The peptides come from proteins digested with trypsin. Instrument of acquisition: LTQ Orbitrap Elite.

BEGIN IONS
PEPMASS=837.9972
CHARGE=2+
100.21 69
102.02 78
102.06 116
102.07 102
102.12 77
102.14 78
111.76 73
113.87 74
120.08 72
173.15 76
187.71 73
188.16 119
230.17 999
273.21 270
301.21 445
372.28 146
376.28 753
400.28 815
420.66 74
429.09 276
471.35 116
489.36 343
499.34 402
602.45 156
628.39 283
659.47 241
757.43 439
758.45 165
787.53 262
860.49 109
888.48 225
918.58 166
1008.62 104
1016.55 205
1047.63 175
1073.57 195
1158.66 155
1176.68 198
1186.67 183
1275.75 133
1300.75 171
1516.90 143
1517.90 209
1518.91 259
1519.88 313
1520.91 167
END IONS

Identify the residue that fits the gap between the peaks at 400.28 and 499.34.
Between the peaks lies a gap of 99.06, matching valine (V), for which the residue mass is 99.07.

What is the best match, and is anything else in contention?
(tmt)-AVVEEMQGLLK(tmt) (almost certain)

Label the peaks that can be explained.
* 102.06 = imm E
* 230.17 = intact tag
* 273.21 = a1
* 301.21 = b1
* 372.28 = a2
* 376.28 = y1
* 400.28 = b2
* 471.35 = a3
* 489.36 = y2
* 499.34 = b3
* 602.45 = y3
* 628.39 = b4
* 659.47 = y4
* 757.43 = b5
* 787.53 = y5
* 888.48 = b6

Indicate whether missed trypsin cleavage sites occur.
No site was missed.

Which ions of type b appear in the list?
b1, b2, b3, b4, b5 and b6.

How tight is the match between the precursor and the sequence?
The theoretical m/z is 837.9969, which gives an error of +0.4 ppm.

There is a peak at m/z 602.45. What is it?
mz=602.45; ion=y3; description=the last 3 residues (LLK), charge 1+